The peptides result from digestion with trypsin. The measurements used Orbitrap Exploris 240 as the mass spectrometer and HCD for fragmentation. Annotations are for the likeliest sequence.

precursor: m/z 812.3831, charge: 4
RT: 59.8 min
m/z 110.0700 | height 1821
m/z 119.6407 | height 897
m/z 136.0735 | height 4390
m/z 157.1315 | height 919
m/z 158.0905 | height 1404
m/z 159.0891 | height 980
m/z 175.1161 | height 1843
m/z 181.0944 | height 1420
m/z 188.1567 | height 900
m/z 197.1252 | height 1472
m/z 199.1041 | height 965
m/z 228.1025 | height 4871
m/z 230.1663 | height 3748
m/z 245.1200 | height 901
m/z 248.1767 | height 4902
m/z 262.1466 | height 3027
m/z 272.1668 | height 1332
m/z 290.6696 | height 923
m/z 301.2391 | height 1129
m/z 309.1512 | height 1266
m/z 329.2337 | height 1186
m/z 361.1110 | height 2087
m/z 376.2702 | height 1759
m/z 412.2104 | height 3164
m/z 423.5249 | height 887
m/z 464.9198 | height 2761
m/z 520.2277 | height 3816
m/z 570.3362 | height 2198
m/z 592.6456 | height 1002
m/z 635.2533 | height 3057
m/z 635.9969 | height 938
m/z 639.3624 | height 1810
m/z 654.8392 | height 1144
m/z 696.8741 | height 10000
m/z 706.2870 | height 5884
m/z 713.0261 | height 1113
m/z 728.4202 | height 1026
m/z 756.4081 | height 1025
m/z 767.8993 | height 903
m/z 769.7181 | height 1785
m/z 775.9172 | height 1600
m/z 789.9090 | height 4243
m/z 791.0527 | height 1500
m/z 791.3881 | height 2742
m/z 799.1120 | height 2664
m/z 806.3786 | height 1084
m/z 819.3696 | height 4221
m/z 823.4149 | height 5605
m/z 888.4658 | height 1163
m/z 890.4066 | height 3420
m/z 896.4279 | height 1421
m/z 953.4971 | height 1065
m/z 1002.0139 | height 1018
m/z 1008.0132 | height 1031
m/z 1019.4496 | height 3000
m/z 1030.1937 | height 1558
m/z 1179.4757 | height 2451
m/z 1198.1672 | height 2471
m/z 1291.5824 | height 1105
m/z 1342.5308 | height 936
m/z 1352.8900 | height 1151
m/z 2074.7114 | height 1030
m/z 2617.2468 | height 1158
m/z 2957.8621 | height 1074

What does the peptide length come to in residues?
It has 23 residues.

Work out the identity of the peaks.
175.12 -> y1, 262.15 -> y2, 520.23 -> y4, 635.25 -> y5, 706.29 -> y6, 819.37 -> y7, 890.41 -> y8, 1019.45 -> y9, 1179.48 -> y10, 1342.53 -> y11, 329.23 -> b1, 290.67 -> b3++, 823.41 -> b5, 412.21 -> b5++, 639.36 -> b7++, 696.87 -> b8++, 464.92 -> b8+++, 789.91 -> b9++, 158.09 -> y1-NH3, 245.12 -> y2-NH3, 301.24 -> a1, 181.09 -> int PT-H2O, 199.10 -> int PT, 361.11 -> int C[Carbamidomethyl]EA, 570.34 -> int DPK[TMT6plex], 756.41 -> int PK[TMT6plex]DW, 110.07 -> imm. H, 136.07 -> imm. Y, 159.09 -> imm. W, 230.17 -> cleaved tag

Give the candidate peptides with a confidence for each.
[TMT6plex]-VHNQDPK[TMT6plex]DWPTQYC[Carbamidomethyl]EALADEESR
ID confidence: 99%
Competing matches: none close